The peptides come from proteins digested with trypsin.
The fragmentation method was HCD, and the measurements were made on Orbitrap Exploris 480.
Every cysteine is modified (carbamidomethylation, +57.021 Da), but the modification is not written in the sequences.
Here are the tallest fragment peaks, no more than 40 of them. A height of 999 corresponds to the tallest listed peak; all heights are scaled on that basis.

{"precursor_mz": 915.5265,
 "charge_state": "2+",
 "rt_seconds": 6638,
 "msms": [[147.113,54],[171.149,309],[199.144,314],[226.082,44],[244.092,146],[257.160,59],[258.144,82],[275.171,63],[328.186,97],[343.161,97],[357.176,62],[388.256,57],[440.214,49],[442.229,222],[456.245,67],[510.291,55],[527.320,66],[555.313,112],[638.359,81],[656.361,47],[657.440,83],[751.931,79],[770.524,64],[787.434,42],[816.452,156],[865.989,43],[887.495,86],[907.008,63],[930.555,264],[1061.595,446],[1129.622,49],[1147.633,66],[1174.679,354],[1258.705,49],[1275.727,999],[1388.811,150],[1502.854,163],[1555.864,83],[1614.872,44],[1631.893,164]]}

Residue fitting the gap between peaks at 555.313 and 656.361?
The spacing comes out at 101.048. That corresponds to threonine (T), residue mass 101.048.

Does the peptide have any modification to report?
No modifications to list.

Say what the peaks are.
ion	m/z
y1 +K	147.11
y2 +Q	275.17
y3 +L	388.26
y5 +RI	657.44
y6 +L	770.52
y7 +C	930.56
y8 +M	1061.60
y9 +L	1174.68
y10 +T	1275.73
y11 +I	1388.81
y12 +N	1502.85
y12(2+)	751.93
y13 +E	1631.89
y13(2+)	816.45
y14(2+) +V	865.99
b2 +VV	199.14
b3 +E	328.19
b4 +N	442.23
b5 +I	555.31
b6 +T	656.36
b13	1555.86
y2-H2O	257.16
y2-NH3	258.14
y10-NH3	1258.71
y13-NH3	1614.87
a2	171.15
a5	527.32
p-NH3(2+)	907.01
internal EN-H2O	226.08
internal EN	244.09
internal VEN	343.16
internal ENI	357.18
internal VENI	456.25

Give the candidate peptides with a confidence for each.
VVENITLMCLRILQK
Confidence: probable, 90%
Not ruled out: -

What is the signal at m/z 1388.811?
m/z 1388.811 is identified as y11, representing the last 11 residues (ITLMCLRILQK), charge 1+.

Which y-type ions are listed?
y1, y2, y3, y5, y6, y7, y8, y9, y10, y11, y12, y13 and y14.

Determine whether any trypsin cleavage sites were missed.
missed=1; after R11.

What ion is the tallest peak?
The peak at m/z 1275.727 belongs to y10, i.e. the last 10 residues (TLMCLRILQK), charge 1+.